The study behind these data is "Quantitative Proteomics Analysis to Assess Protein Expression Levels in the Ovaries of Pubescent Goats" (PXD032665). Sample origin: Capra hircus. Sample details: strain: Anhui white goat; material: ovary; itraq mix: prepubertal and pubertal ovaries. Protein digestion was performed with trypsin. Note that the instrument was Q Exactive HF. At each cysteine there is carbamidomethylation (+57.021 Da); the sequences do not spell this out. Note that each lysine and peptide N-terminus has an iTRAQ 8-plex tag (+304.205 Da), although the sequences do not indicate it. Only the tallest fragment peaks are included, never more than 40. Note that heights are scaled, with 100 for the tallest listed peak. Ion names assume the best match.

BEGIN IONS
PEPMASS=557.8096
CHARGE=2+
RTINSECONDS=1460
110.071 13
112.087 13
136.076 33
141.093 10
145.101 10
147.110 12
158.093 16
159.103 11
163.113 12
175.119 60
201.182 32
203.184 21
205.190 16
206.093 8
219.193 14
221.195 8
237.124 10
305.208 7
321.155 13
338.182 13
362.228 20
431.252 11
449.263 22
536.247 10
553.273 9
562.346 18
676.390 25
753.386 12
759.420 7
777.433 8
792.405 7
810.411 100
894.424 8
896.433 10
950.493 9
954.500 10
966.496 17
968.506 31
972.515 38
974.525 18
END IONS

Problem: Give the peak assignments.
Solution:
175.119	y1
338.182	y2
553.273	y4
753.386	y6
362.228	b1
449.263	b2
562.346	b3
676.390	b4
777.433	b5
158.093	y1-NH3
321.155	y2-NH3
536.247	y4-NH3
431.252	b2-H2O
759.420	b5-H2O
112.087	imm(R-NH3)
136.076	imm(Y)

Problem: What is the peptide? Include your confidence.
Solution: GSLNTYR [0.99]

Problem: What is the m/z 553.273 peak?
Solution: Peak m/z 553.273 -> y4: the last 4 residues (NTYR), charge 1+.